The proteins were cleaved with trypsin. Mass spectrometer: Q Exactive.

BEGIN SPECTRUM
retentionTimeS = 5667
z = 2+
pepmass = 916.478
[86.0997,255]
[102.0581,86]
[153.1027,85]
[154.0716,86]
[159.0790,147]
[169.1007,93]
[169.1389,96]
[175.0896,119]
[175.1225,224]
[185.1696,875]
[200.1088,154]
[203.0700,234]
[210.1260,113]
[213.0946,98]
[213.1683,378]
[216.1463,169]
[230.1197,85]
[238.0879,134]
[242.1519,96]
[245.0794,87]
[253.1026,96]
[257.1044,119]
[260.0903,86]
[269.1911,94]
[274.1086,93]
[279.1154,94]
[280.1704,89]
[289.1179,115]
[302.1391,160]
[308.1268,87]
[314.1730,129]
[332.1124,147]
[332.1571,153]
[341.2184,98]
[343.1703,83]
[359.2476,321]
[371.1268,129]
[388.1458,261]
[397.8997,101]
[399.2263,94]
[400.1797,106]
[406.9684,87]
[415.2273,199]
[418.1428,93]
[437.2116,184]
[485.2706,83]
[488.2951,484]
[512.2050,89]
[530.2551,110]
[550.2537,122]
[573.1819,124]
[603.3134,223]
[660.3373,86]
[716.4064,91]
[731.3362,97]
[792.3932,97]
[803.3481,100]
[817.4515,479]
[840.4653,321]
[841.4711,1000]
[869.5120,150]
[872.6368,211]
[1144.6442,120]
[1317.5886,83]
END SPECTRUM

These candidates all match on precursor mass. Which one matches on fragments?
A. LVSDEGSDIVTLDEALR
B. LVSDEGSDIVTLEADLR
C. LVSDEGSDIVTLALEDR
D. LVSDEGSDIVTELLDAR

A, namely LVSDEGSDIVTLDEALR. Matched b and y fragment ions: 9 for A, 7 for B, 7 for C and 6 for D.

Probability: 99%
Annotated peaks: {"a1": 86.0997, "immonium E": 102.0581, "y1": 175.1225, "a2": 185.1696, "b2": 213.1683, "internal-GSD": 260.0903, "internal-EGS": 274.1086, "internal-VSD": 302.1391, "internal-EAL": 314.1730, "internal-SDE": 332.1124, "y3": 359.2476, "b4": 415.2273, "y4": 488.2951, "y5": 603.3134, "y6": 716.4064, "b8": 803.3481, "y7": 817.4515, "y10": 1144.6442}